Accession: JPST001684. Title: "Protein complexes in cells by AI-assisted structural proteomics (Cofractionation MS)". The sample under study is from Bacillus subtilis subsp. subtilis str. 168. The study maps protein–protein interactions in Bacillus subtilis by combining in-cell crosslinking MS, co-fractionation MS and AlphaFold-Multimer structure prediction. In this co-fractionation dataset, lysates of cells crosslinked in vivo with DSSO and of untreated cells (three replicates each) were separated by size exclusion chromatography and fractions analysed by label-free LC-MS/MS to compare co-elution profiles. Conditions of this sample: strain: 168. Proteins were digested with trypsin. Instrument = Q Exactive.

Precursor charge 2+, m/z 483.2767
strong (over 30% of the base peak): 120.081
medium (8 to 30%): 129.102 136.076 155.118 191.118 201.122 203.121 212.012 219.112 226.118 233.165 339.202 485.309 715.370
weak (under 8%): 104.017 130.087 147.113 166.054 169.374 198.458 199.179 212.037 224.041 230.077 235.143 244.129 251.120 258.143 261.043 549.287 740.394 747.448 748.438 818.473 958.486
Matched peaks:
mz,ion
147.113,y1
485.309,y4
747.448,y6
818.473,y7
219.112,b2
129.102,y1-H2O
130.087,y1-NH3
258.143,y2-NH3
191.118,a2
339.202,int(PIQ)
120.081,imm F
136.076,imm Y
Shortlist:
- FAYVPIQK (prob. 95%)
Mods: none
Chemical formula: C48H72N10O11
Error: +0.7 ppm
Intensity explained: 58%
Bond coverage: 4 of 7
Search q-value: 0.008
Organism: Bacillus subtilis
Observed mass: 964.539 Da
Order not fixed by the main ion series: Y3-V4, P5-Q7